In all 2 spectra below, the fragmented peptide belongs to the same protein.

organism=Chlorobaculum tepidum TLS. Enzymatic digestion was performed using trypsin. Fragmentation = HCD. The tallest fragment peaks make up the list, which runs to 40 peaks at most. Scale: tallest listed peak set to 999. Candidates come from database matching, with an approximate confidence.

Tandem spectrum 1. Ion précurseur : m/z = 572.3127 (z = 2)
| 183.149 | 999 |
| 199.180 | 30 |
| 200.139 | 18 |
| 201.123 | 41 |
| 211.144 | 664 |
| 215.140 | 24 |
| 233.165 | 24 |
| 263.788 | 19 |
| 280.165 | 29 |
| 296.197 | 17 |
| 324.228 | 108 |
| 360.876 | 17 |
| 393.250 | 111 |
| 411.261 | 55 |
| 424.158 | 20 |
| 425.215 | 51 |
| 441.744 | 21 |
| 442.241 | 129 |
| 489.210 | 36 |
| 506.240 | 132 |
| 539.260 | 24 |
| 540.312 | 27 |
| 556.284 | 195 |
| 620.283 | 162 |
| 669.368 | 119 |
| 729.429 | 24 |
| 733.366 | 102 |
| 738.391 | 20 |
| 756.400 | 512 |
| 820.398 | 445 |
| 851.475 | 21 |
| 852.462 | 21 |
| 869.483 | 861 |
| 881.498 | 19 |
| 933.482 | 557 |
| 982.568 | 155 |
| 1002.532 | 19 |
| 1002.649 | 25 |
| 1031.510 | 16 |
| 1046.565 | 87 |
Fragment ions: y4 = 506.240, y5 +N = 620.283, y6 +I = 733.366, y7 +S = 820.398, y8 +I = 933.482, y9 +I = 1046.565, b2 +PI = 211.144, b3 +I = 324.228, b4 +S = 411.261, y4-CH4SO = 442.241, y4-NH3 = 489.210, y5-CH4SO = 556.284, y6-CH4SO = 669.368, y7-CH4SO = 756.400, y8-CH4SO = 869.483, y9-CH4SO = 982.568, b4-H2O = 393.250, a2 = 183.149, parent-CH4SO++ = 540.312, int. IS = 201.123
Sequence: PIISINPSM[Oxidation]R
Assignment confidence: 0.98

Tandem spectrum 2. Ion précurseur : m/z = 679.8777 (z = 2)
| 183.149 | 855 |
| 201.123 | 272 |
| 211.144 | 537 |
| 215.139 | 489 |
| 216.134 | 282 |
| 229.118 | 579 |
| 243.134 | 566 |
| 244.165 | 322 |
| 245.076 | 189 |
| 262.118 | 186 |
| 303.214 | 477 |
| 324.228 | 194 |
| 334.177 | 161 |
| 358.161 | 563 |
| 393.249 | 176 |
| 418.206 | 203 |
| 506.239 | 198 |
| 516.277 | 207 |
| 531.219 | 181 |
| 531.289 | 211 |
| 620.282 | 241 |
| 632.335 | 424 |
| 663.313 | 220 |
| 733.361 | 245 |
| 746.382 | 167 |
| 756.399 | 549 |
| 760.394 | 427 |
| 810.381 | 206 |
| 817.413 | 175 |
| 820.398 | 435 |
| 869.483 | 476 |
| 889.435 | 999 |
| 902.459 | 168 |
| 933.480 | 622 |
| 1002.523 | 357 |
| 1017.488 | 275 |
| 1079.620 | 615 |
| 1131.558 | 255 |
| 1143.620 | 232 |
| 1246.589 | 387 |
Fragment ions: y4 = 506.239, y5 +N = 620.282, y6 +I = 733.361, y7 +S = 820.398, y8 +I = 933.480, y10 +PI = 1143.620, b2 +SK = 216.134, y7-CH4SO = 756.399, y8-CH4SO = 869.483, y10-CH4SO = 1079.620
Sequence: SKPIISINPSM[Oxidation]R
Assignment confidence: 0.98

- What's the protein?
  CBS domain protein (CT2044, Q8KAV7).

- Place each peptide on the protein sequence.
  SKPIISINPSMR (88-99), PIISINPSMR (90-99).

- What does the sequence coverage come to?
  The coverage comes to 12 of 148 residues, or 8%.